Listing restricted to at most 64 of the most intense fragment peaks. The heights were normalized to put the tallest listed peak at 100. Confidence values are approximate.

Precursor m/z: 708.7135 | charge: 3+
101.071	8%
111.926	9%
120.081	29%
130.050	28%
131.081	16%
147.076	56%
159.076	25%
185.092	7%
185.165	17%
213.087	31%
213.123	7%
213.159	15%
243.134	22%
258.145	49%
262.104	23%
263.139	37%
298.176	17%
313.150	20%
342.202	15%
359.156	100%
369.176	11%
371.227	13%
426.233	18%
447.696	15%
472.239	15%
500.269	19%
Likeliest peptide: SAVIEVPVTPSQLLAM(ox)LPDQ
Probability correct: 0.90
Error: +0.1 ppm; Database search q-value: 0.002
Peak assignments: 147.076 is y1, 262.104 is y2, 359.156 is y3, 472.239 is y4, 159.076 is b2, 258.145 is b3, 371.227 is b4, 500.269 is b5, 130.050 is y1-17, 131.081 is a2, 185.092 is internal PS, 185.165 is internal VI-28, 213.087 is internal PD, 213.159 is internal VI, 243.134 is internal IE, 298.176 is internal PVT, 313.150 is internal PSQ, 342.202 is internal VIE, 426.233 is internal PSQL, 101.071 is Q immonium

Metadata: Species of origin: Synechococcus elongatus PCC 7942 = FACHB-805. Recorded for this sample: strain: PCC 7942; material: isolated thylakoid membranes; genotype: wild type; medium: BG11; treatment: growth light (40 µmol photons m-2 s-1); time: 14 days. Peptides were generated by digestion with trypsin. The experiment used Q Exactive as its mass spectrometer.